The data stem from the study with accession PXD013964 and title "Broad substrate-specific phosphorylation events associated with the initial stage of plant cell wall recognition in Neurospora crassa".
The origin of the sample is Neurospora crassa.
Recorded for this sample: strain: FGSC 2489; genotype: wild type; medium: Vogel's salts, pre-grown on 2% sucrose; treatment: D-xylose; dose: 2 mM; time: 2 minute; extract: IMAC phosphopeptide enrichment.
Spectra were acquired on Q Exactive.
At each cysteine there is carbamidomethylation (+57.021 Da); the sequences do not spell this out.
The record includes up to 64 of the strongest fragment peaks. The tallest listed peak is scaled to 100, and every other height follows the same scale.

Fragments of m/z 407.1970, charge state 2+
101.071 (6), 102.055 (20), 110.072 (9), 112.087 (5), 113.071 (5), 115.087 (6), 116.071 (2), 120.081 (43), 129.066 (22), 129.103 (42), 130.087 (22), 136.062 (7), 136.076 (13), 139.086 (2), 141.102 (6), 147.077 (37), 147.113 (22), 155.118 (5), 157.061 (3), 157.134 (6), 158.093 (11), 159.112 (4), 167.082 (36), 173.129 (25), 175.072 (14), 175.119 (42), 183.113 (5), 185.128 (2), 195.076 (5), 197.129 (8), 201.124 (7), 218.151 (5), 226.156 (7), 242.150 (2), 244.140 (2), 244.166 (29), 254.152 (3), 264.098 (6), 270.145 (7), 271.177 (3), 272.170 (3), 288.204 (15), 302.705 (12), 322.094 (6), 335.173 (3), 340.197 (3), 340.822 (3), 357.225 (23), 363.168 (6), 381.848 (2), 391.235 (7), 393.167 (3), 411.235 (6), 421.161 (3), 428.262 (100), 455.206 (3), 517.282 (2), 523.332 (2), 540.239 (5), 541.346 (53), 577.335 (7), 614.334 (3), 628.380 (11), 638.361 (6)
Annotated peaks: 112.087 imm(R-NH3); 147.077 a2; 157.061 b2-H2O; 157.134 internal LA-CO; 158.093 y1-NH3; 173.129 internal SL-CO; 175.072 b2; 175.119 y1; 183.113 internal SL-H2O; 185.128 internal LA; 201.124 internal SL; 270.145 b3-H2O; 271.177 y2-NH3; 288.204 y2; 357.225 y3-H3PO4; 428.262 y4-H3PO4; 455.206 y3; 541.346 y5-H3PO4; 628.380 y6-H3PO4
Shortlist:
1. SSLAS[Phospho]LR: 99%
Modifications: phosphorylation on S5 | Error: +0.1 ppm | Bond coverage: 4 of 6 | Neutral mass: 812.379 Da